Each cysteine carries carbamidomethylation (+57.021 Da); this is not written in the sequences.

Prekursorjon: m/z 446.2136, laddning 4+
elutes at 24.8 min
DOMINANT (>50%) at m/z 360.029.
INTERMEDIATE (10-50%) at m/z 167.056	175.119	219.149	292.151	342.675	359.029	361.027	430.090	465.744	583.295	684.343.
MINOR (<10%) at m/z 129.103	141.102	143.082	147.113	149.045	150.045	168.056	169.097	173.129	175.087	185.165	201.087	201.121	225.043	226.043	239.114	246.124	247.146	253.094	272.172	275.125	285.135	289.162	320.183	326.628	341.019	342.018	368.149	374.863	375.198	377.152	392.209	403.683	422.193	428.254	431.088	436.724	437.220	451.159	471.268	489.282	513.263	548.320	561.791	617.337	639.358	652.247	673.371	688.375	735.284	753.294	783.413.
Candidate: FHHDDTVFVTHAAER
Assignment confidence: 99%
Modifications: none; Calculated mass: 1780.8281 Da; Taxon: Paracoccus denitrificans; Observed mass: 1780.825 Da; Order not fixed by the main ion series: F1-H2, H11-A12, A13-E14
Peak annotations:
- y6, 684.343
- y6++, 342.675
- y5++, 292.151
- y1, 175.119
- y8++, 465.744
- y5, 583.295
- y3, 375.198
- b5++, 326.628
- y7++, 392.209
- b6-H2O, 735.284
- b6, 753.294
- y7, 783.413
- b2, 285.135
- b3, 422.193
- b6++, 377.152
- b5, 652.247
- b6-H2O++, 368.149

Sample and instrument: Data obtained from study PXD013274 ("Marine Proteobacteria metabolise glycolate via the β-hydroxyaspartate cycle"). The sample was prepared from Paracoccus denitrificans PD1222. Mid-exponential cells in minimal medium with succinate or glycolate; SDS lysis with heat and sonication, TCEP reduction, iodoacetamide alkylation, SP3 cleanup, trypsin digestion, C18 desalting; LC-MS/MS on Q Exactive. Sample conditions: strain: PD1222; material: cells; time: mid-exponential phase; extract: SDS lysate, tryptic peptides (SP3). Proteins were digested with trypsin. Instrument: Q Exactive.